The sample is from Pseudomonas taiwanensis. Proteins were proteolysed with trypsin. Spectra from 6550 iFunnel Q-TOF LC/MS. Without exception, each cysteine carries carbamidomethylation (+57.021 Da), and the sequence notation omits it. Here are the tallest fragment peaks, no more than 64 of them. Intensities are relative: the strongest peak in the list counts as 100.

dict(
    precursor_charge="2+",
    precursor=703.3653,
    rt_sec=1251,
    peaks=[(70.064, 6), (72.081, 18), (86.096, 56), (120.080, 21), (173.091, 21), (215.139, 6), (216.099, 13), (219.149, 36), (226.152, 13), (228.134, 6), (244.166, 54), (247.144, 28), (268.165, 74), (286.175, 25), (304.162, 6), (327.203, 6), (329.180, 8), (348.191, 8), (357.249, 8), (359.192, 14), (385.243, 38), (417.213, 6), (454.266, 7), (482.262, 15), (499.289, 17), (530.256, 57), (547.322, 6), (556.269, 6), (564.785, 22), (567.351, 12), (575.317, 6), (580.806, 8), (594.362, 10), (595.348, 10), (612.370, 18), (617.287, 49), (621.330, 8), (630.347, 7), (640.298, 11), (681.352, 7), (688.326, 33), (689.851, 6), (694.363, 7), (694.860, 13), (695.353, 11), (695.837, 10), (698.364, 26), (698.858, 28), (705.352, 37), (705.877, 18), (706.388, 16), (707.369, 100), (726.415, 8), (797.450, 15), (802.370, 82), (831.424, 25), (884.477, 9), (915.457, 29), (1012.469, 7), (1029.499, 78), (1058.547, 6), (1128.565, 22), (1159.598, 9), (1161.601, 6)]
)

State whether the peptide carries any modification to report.
No modification to report.

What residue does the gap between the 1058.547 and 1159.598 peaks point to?
The gap comes to 101.051. The residue that fits is threonine (T), residue mass 101.048.

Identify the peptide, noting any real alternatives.
* VFTNINSATVDPK, probability 0.99

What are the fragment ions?
244.166 (y(2)) | 359.192 (y(3)) | 630.347 (y(6)) | 831.424 (y(8)) | 1058.547 (y(10)) | 1159.598 (y(11)) | 247.144 (b(2)) | 348.191 (b(3)) | 575.317 (b(5)) | 219.149 (a(2)) | 547.322 (a(5)) | 694.363 (precursor-H2O++) | 694.860 (precursor-NH3++) | 329.180 (int. TNI) | 70.064 (Imm-P) | 72.081 (Imm-V) | 86.096 (Imm-L/I) | 120.080 (Imm-F)

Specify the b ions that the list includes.
b2, b3 and b5.

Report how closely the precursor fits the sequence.
Error in ppm: -6.3 (calculated m/z 703.3697).

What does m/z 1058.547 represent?
m/z 1058.547 is assigned as y(10), that is, the last 10 residues (NINSATVDPK), charge 1+.

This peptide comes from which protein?
dCTP deaminase (dcd, A0A7L9GGB6), residues 55 to 67.